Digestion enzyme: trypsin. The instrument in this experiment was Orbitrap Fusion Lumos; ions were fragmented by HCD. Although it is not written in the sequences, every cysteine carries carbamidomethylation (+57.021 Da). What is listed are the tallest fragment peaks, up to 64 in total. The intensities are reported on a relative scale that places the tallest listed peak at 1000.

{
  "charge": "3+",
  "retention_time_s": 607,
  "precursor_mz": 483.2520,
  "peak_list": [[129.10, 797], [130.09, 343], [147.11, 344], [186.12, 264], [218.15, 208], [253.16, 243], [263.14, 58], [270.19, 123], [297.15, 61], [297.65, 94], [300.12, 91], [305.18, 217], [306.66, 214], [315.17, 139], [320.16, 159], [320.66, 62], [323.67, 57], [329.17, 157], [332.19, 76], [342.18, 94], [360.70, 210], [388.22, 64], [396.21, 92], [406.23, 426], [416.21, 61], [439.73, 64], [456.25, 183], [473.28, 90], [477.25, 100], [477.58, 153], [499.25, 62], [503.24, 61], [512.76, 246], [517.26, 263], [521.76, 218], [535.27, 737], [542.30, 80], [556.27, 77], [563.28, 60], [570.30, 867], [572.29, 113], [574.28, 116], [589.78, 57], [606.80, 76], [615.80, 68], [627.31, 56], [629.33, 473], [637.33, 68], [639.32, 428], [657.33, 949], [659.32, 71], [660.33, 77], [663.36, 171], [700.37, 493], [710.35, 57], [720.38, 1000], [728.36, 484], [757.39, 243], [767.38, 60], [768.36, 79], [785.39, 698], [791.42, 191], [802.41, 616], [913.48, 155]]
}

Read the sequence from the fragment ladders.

Charge 3+ and m/z 483.2520 put the neutral mass of the precursor at 1446.734 Da.

The y ions, taken from the C-terminus, build up from water plus a proton (19.018):
y1 147.11: +128.09 = K
y2 218.15: +71.04 = A
y3 305.18: +87.03 = S
y4 406.23: +101.05 = T
y5 535.27: +129.04 = E
y6 663.36: +128.09 = K
y7 720.38: +57.02 = G
y8 791.42: +71.04 = A
From: last y ion; to: whole peptide (MH+); difference: 656.32 = a stretch that the mass alone does not identify

b ions read from the N-terminal end; the starting point is a proton (1.007):
b2 270.19: +269.18 = perhaps L/I + R (order unknown)
b 456.25: +186.06 = perhaps W, or A + D, or E + G (order unknown)
b 570.30: +114.05 = N
b 657.33: +87.03 = S
b 728.36: +71.03 = A
b 785.39: +57.03 = G
b 913.48: +128.09 = K

Reading, N- to C-terminus: (269.18 Da)(186.06 Da)NSAGKETSAK (unresolved stretches are given as masses).

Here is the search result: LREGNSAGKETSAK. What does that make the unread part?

269.18 = LR (calculated 269.185)
186.06 = EG (calculated 186.064)
Calculated mass 1446.743 Da; observed 1446.734 Da.

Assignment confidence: near certain, 99%
Fragment annotation: y1 at 147.11, y2 at 218.15, y3 at 305.18, y4 at 406.23, y5 at 535.27, y6 at 663.36, y6(2+) at 332.19, y7 at 720.38, y7(2+) at 360.70, y8 at 791.42, y8(2+) at 396.21, y9(2+) at 439.73, y12(2+) at 589.78, b2 at 270.19, b4 at 456.25, b5 at 570.30, b6 at 657.33, b6(2+) at 329.17, b7 at 728.36, b8 at 785.39, b9 at 913.48, b10(2+) at 521.76, b11(2+) at 572.29, b12(2+) at 615.80, y1-H2O at 129.10, y1-NH3 at 130.09, y4-H2O at 388.22, y5-H2O at 517.26, y6-NH3(2+) at 323.67, y13-NH3(2+) at 659.32, b2-NH3 at 253.16, b6-H2O at 639.32, b6-H2O(2+) at 320.16, b6-NH3(2+) at 320.66, b7-H2O at 710.35, b8-H2O at 767.38, b8-NH3 at 768.36, b10-H2O(2+) at 512.76, b11-H2O(2+) at 563.28, b12-H2O(2+) at 606.80, a5 at 542.30, a6 at 629.33, a7 at 700.37, a8 at 757.39, p-H2O(3+) at 477.25, p-NH3(3+) at 477.58, int(GK) at 186.12, int(GKET) at 416.21